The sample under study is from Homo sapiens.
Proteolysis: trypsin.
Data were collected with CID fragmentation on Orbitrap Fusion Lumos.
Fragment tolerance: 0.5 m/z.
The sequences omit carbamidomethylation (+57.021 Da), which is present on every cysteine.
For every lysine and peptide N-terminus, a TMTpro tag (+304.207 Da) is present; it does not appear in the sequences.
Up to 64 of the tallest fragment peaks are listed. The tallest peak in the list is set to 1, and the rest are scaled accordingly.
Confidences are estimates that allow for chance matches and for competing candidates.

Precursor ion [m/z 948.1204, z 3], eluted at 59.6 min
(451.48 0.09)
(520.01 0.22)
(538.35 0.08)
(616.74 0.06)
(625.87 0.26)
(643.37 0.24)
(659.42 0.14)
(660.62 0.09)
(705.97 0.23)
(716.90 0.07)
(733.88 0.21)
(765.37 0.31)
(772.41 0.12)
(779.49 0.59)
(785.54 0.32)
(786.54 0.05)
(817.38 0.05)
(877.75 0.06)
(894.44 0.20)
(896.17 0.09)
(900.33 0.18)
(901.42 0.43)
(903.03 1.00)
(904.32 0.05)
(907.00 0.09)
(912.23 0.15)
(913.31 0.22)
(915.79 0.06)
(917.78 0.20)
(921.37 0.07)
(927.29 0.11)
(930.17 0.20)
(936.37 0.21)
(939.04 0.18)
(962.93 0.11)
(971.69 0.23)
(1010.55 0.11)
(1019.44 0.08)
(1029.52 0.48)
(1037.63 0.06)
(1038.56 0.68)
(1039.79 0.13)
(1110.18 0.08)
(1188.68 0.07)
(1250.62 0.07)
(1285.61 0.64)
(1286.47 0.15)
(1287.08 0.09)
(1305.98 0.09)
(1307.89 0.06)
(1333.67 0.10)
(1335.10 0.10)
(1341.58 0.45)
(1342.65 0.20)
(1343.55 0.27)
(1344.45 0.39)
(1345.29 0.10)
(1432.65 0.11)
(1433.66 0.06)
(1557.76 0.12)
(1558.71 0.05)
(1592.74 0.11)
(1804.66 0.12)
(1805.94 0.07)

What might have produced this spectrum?
TGPVLEHPDCFPCQDCSSK [0.99]

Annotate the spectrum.
451.48 y1 or b6++
520.01 b7++
538.35 y2
616.74 b9-H2O++
625.87 b9++
643.37 y8++
659.42 b4
705.97 b10++
716.90 y9++
772.41 b5
779.49 b11++
785.54 y4
786.54 y4 isotope
900.33 y5
901.42 b6
903.03 y12++
971.69 y13++
1010.55 y6-H2O or a7
1029.52 b15++
1038.56 b7
1188.68 y7
1250.62 b9
1285.61 y8
1286.47 y8 isotope
1432.65 y9
1433.66 y9 isotope
1557.76 b11
1558.71 b11 isotope
1592.74 y10
1804.66 y12

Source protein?
Hepatocyte growth factor receptor (MET, P08581), residues 86 to 104.

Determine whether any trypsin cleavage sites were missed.
The peptide contains none.

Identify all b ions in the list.
b4, b5, b6, b7, b9, b10, b11 and b15.

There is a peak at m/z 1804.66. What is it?
The peak at m/z 1804.66 belongs to y12, i.e. the last 12 residues (PDCFPCQDCSSK), charge 1+.